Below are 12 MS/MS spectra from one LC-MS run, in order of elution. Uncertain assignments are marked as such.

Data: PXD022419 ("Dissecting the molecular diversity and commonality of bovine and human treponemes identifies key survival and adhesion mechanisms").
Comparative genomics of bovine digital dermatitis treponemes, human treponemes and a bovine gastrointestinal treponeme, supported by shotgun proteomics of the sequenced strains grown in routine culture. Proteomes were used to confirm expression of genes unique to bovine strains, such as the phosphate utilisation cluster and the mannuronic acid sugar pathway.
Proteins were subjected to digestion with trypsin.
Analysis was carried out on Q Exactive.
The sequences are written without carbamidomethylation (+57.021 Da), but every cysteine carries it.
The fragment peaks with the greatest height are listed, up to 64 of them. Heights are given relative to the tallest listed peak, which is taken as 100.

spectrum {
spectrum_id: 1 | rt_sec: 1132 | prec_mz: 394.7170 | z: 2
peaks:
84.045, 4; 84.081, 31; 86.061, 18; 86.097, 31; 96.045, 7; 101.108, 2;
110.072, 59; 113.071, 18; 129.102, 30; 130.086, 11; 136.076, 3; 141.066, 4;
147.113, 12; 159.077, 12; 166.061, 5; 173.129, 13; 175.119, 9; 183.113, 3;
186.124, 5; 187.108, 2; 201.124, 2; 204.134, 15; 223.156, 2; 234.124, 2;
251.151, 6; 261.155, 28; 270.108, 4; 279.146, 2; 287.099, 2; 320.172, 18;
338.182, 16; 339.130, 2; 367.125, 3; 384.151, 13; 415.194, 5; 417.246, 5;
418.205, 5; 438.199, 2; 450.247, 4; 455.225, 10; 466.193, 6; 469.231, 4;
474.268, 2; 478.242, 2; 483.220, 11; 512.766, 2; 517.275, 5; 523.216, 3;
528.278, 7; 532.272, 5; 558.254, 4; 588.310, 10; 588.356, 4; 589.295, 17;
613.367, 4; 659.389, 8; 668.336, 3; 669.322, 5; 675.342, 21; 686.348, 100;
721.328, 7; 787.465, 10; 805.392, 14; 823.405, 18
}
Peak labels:
mz,ion
175.119,y1
418.205,y3
517.275,y4
588.310,y5
675.342,y6
201.124,b2
183.113,b2-H2O
173.129,a2
84.045,imm Q-NH3
86.097,imm L/I
Possible sequences:
1) LSAVQDR (confidence 0.85)
Chemical formula: C32H57N11O12
Precursor mass error: +0.8 ppm

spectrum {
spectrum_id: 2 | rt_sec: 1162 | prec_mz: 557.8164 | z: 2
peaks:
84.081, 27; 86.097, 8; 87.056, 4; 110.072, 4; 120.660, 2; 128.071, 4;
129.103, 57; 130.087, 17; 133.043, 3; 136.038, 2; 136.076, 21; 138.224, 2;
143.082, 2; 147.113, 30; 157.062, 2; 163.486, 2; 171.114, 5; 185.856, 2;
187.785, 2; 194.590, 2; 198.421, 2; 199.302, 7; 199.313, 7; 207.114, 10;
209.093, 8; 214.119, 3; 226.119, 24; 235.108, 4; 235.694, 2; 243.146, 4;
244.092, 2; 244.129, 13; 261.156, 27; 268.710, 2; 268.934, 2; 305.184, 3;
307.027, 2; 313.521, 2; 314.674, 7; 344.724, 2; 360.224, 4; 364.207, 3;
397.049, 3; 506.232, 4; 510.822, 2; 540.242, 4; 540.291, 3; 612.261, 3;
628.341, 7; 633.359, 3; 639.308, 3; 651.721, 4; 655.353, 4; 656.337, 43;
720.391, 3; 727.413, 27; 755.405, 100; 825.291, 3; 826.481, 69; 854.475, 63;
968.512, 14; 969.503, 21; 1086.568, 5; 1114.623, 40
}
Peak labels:
mz,ion
147.113,y1
261.156,y2
360.224,y3
171.114,b2
656.337,b6
755.405,b7
854.475,b8
968.512,b9
129.103,y1-H2O
130.087,y1-NH3
243.146,y2-H2O
244.129,y2-NH3
540.242,b5-NH3
639.308,b6-NH3
628.341,a6
727.413,a7
826.481,a8
1114.623,prec
214.119,VN internal
84.081,imm K-NH3
87.056,imm N
Possible sequences:
1) VADRDVVVNK (confidence 0.85)
Chemical formula: C47H83N15O16
Precursor mass error: +3.6 ppm
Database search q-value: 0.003

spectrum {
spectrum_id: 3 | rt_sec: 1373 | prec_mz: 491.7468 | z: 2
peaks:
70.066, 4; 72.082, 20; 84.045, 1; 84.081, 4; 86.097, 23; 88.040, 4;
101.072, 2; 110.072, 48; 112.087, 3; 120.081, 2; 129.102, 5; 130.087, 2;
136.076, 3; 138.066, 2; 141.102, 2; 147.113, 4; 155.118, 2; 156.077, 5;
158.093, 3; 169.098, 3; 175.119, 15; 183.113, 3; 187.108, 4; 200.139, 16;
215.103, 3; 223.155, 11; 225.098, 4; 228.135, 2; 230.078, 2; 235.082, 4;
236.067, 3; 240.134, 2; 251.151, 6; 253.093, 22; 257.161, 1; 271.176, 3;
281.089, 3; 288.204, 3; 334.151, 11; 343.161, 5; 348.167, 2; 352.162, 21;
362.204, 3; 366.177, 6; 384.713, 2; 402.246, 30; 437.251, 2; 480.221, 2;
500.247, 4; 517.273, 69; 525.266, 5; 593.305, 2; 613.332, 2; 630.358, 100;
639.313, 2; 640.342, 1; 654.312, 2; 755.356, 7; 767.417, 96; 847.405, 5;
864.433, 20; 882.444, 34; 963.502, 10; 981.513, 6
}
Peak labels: no assignments
Possible sequences: none found
Several fragments fit a peptide of similar m/z: VDHIDNIR (2+), giving y1 175.119, b2 215.103, y2 288.204, b3 352.162, y3 402.246, y4 517.273, y5 630.358, y6 767.417, y7 882.444

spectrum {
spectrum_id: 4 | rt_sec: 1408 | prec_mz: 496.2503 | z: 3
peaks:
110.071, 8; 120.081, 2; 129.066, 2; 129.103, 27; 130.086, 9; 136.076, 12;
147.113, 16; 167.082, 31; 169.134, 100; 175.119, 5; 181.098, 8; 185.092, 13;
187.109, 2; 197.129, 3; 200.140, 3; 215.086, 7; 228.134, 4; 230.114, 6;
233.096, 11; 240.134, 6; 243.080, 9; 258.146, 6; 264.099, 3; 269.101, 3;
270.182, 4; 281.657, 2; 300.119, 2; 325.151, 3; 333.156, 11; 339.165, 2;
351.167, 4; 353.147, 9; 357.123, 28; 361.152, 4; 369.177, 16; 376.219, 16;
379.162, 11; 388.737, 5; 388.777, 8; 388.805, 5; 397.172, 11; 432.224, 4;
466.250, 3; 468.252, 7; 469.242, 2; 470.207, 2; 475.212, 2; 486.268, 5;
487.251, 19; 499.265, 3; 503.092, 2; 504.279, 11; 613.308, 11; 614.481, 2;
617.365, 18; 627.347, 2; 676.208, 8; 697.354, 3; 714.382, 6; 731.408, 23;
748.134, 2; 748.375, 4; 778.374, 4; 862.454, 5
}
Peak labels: no assignments
Possible sequences: unknown

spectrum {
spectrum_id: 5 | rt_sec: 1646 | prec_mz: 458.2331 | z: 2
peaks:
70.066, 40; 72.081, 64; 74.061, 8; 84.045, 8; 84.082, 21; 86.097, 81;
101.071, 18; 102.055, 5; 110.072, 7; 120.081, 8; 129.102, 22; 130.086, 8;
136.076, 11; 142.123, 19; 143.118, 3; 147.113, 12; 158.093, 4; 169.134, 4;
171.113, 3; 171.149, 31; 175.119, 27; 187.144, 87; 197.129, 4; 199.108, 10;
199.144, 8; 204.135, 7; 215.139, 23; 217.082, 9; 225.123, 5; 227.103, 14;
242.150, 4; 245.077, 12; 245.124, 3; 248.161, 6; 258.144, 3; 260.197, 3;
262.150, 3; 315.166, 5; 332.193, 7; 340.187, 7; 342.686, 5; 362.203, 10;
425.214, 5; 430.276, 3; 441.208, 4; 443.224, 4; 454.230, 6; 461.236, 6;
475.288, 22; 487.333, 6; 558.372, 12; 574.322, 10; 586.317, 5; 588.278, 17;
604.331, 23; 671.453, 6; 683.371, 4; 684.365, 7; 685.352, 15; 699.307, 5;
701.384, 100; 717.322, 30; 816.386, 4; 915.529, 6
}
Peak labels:
mz,ion
147.113,y1
204.135,y2
454.230,y4
816.386,y8
171.113,b2
258.144,b3
129.102,y1-H2O
130.086,y1-NH3
143.118,a2
72.081,imm V
84.082,imm K-NH3
120.081,imm F
136.076,imm Y
Possible sequences:
1) VASFGYSGK (confidence 0.75)
2) PENLENAK picked at isotope +1 (confidence 0.10)
Likely co-fragmented peptide: ITPELNTK (2+), giving b2 215.139, y2 248.161, y3 362.203, y4 475.288, y5 604.331, y6 701.384

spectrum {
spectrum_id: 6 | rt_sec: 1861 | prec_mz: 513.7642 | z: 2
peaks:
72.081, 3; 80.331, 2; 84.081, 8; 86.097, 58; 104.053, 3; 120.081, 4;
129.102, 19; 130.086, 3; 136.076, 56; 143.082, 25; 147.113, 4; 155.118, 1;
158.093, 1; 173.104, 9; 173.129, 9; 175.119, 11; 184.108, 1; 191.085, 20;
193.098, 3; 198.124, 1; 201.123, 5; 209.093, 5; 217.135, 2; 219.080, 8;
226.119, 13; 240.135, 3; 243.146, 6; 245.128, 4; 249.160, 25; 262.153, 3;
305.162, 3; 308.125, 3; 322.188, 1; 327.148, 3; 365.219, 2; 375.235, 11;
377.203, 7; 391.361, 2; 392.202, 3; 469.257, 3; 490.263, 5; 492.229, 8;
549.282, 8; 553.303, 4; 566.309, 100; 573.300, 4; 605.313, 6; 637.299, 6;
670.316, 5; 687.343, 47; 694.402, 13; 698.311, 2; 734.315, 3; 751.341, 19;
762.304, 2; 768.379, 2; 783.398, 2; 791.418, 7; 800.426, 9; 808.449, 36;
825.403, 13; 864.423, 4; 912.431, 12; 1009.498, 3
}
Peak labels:
mz,ion
175.119,y1
322.188,y2
469.257,y3
566.309,y4
694.402,y5
808.449,y6
219.080,b2
158.093,y1-NH3
305.162,y2-NH3
549.282,y4-NH3
791.418,y6-NH3
191.085,a2
84.081,imm K-NH3
104.053,imm M
120.081,imm F
Possible sequences:
1) SMNKPFFR (confidence 0.75)
2) AM(ox)NKPFFR (confidence 0.20)
Likely co-fragmented peptide: LSGYIDTEK (2+), giving y1 147.113, b2 201.123, y3 377.203, y4 492.229, y5 605.313, y6 768.379, y7 825.403, y8 912.431

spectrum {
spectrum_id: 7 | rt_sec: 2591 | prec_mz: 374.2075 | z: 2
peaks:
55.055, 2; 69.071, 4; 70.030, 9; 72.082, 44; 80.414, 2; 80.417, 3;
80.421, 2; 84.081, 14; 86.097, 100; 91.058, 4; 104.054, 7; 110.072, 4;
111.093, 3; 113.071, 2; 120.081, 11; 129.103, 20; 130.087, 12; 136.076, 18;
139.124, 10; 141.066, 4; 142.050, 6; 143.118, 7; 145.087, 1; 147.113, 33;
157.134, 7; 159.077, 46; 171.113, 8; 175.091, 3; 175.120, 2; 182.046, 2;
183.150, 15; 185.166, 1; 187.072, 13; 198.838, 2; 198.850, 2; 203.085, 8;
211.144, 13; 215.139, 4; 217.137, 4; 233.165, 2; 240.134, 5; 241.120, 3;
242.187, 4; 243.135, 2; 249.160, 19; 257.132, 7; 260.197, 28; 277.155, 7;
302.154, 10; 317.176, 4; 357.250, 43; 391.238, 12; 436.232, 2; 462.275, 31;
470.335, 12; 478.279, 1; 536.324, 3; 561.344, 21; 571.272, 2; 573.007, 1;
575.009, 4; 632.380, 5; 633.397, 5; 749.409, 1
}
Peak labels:
mz,ion
147.113,y1
260.197,y2
391.238,y3
561.344,y5
632.380,y6
187.072,b2
129.103,y1-H2O
130.087,y1-NH3
242.187,y2-H2O
159.077,a2
143.118,AV-CO internal
171.113,AV internal
302.154,AVM internal
72.082,imm V
84.081,imm K-NH3
86.097,imm L/I
104.054,imm M
Possible sequences:
1) DAAVMLK (confidence 0.80)

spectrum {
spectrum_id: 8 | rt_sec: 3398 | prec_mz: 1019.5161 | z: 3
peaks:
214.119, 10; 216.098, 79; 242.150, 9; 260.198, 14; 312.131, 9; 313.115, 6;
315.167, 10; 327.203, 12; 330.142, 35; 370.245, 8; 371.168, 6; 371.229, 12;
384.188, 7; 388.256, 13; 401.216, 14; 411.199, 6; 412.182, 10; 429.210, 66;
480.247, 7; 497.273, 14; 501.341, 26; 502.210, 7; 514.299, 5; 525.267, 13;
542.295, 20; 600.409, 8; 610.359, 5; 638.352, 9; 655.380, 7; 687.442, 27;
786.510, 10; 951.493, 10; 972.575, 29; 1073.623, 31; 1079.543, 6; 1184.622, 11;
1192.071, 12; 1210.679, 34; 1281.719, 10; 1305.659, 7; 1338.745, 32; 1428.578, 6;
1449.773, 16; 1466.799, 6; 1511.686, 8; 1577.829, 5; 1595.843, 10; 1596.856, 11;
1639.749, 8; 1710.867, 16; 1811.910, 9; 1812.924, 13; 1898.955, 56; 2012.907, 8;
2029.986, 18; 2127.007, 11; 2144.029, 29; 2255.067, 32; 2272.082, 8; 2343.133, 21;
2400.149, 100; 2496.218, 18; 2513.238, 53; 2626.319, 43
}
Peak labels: no assignments
Possible sequences: no confident match
Several fragments fit a peptide of similar m/z: NTNVLLGAQNMSTDEQGAHTGEVSVLQLK (3+), giving b2 216.098, y2 260.198, b3 330.142, y3 388.256, b4 429.210, y4 501.341, b5 542.295, y5 600.409, b6 655.380, y6 687.442, y7 786.510, y9 972.575, y10 1073.623, y11 1210.679, y12 1281.719, y13 1338.745, y14 1466.799, y15 1595.843, y16 1710.867, y17 1811.910, y18 1898.955, y19 2029.986, y20 2144.029, y21 2272.082, y22 2343.133, y23 2400.149, y24 2513.238, y25 2626.319

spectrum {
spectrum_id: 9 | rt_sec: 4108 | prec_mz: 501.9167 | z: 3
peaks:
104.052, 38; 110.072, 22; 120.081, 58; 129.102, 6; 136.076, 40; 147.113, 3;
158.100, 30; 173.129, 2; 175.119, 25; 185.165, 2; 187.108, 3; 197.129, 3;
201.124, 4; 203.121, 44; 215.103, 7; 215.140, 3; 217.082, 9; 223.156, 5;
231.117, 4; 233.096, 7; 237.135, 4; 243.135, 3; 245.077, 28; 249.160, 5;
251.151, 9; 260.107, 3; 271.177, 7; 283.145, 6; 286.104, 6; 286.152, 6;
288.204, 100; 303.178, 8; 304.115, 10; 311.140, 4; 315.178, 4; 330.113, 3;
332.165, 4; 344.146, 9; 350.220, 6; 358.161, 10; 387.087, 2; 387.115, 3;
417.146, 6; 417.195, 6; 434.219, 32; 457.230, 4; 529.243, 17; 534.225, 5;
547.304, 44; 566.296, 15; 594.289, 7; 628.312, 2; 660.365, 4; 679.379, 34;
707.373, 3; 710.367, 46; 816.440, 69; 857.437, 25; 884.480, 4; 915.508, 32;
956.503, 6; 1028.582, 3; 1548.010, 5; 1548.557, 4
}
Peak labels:
mz,ion
175.119,y1
303.178,y2
434.219,y3
547.304,y4
710.367,y5
857.437,y6
956.503,y7
201.124,b2
417.195,b4
286.152,y2-NH3
173.129,a2
286.104,SDT-H2O internal
304.115,SDT internal
332.165,TMV internal
104.052,imm M
120.081,imm F
136.076,imm Y
Possible sequences:
1) ISDTMVFYLMQR (confidence 0.55)
2) ISESMVFYLMQR (confidence 0.30)

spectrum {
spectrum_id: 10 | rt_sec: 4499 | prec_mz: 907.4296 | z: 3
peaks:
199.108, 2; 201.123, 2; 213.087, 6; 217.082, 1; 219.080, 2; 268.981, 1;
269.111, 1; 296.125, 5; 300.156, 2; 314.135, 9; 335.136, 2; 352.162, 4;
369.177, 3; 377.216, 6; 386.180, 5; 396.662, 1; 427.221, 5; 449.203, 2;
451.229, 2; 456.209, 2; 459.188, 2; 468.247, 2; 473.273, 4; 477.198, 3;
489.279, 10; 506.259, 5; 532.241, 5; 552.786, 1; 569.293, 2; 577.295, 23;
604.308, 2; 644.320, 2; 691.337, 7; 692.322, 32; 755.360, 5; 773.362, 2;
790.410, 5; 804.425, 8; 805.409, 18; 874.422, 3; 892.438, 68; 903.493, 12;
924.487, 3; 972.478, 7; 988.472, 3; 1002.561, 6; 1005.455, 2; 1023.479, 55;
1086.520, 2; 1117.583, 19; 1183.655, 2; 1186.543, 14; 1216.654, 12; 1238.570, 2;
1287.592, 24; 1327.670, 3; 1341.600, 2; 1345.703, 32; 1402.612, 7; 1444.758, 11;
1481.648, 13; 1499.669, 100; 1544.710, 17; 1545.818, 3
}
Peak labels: no assignments
Possible sequences: no peptide assigned

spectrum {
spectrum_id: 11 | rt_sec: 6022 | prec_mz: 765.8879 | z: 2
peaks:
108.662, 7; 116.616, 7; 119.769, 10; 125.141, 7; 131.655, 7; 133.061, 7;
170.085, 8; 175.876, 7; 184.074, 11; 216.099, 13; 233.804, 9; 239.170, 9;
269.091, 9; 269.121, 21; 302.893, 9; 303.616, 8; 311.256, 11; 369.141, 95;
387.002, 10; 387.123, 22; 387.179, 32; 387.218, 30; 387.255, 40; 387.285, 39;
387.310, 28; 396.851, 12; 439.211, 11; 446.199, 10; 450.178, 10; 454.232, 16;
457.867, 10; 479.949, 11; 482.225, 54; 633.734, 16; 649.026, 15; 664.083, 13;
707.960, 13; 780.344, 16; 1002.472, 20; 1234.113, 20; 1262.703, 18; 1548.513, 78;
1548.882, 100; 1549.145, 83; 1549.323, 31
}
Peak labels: no assignments
Possible sequences: none found

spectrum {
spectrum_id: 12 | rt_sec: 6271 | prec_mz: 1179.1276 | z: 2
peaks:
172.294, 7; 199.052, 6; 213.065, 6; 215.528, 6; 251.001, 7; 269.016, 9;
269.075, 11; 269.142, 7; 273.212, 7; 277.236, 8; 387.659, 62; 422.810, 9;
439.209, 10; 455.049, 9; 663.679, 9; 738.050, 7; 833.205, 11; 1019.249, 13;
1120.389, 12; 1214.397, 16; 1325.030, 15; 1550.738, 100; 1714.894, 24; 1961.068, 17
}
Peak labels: no assignments
Possible sequences: no peptide assigned